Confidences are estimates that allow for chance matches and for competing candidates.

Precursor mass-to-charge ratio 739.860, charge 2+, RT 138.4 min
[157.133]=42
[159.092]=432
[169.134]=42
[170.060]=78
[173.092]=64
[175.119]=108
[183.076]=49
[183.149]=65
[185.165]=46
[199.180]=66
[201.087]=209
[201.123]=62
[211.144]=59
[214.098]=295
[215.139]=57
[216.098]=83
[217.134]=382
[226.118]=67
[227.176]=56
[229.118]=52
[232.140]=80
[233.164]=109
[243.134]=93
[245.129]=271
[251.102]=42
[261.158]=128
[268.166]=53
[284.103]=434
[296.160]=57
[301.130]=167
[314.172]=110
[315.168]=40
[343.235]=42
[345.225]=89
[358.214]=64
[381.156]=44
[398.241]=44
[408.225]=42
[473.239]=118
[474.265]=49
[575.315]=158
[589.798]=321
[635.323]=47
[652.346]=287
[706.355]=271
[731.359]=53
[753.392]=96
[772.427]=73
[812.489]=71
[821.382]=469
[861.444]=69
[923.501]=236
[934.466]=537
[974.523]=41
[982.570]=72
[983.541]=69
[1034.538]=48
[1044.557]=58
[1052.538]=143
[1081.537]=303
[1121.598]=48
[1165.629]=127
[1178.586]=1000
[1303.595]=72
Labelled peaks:
imm W 159.092
y1+ 175.119
int(LD-CO) 201.123
int(EI-CO) 215.139
int(PF-CO) 217.134
int(LD) 229.118
y2+ 232.140
int(FL-CO) 233.164
int(EI) 243.134
int(PF) 245.129
int(FL) 261.158
b2-NH3+ 284.103
b2+ 301.130
y3+ 345.225
int(PFL) 358.214
b3-NH3+ 381.156
int(PFLD) 473.239
y4+ 474.265
y5+ 575.315
y10++ 589.798
y6+ 706.355
y7+ 821.382
y8+ 934.466
y9+ 1081.537
y10+ 1178.586
Candidates:
  WNPFLDMTEIGR (confident, 99%)
Mods: none | Chemical formula: C67H99N17O19S | Intensity explained: 64% | Backbone bonds with an ion: 10 of 11 | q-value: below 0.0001 | From protein: Thiamine-monophosphate kinase (thiL, O67883) | Precursor neutral mass: 1477.705 Da

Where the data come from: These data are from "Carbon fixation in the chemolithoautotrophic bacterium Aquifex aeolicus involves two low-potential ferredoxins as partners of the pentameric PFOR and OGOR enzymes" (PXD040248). Organism: Aquifex aeolicus. Experimental condition: strain: VF5; material: cells; medium: SME mineral medium with thiosulfate under H2/CO2; time: late exponential phase; extract: total protein extract (5% SDS), S-Trap digestion. Enzyme: trypsin. The instrument was Q Exactive, and the fragmentation method was HCD.